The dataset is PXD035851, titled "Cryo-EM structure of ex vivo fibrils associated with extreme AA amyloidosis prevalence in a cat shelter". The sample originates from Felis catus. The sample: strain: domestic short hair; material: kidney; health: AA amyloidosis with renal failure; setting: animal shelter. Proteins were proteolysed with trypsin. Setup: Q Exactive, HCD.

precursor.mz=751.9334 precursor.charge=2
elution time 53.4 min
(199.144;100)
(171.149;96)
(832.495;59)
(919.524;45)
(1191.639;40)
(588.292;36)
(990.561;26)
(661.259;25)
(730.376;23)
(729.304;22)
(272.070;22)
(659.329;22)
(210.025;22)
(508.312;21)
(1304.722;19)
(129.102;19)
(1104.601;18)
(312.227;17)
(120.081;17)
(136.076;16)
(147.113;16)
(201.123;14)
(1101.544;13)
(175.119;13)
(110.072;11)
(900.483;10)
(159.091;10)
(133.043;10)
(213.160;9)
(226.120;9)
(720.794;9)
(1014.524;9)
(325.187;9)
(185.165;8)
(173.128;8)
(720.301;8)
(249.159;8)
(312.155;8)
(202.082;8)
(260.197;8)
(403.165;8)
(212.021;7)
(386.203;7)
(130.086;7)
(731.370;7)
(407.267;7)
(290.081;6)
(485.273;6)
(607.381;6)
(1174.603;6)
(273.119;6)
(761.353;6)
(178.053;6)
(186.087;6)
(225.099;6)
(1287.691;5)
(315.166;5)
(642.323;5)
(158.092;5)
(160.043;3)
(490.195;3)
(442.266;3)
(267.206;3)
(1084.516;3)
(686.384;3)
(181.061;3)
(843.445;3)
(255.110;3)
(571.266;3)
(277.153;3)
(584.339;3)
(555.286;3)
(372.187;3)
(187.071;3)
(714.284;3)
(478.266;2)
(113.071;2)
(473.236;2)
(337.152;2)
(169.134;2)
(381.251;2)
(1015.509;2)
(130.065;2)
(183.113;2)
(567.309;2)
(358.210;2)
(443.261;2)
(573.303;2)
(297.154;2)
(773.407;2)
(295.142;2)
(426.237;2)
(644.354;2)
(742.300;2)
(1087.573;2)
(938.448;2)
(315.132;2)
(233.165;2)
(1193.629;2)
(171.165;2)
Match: VVLSNASPQVTFLK
Posterior probability: 99%
From protein: Pyridine nucleotide-disulfide oxidoreductase domain-containing protein 2 (PYROXD2, A0ABI7YAR8) | Organism: Felis catus | Residues the ladder does not order: P8-Q9
Matched peaks:
  120.081 imm(F)
  129.102 y1-H2O
  130.086 y1-NH3
  147.113 y1
  158.092 NA-CO internal
  171.149 a2
  173.128 LS-CO internal
  183.113 LS-H2O internal
  185.165 VL-CO internal
  186.087 NA internal
  199.144 b2
  201.123 LS internal
  202.082 SN internal
  213.160 VL internal
  226.120 PQ internal
  255.110 SNA-H2O internal
  260.197 y2
  273.119 SNA internal
  297.154 LSN-H2O internal
  312.227 b3
  315.166 LSN internal
  325.187 PQV internal
  381.251 b4-H2O
  386.203 LSNA internal
  407.267 y3
  426.237 PQVT internal
  508.312 y4
  567.309 b6-NH3
  573.303 PQVTF internal
  584.339 b6
  607.381 y5
  644.354 y12-NH3^2
  686.384 PQVTFL internal
  832.495 y7
  919.524 y8
  990.561 y9
  1087.573 y10-NH3
  1104.601 y10
  1174.603 y11-NH3
  1191.639 y11
  1287.691 y12-NH3
  1304.722 y12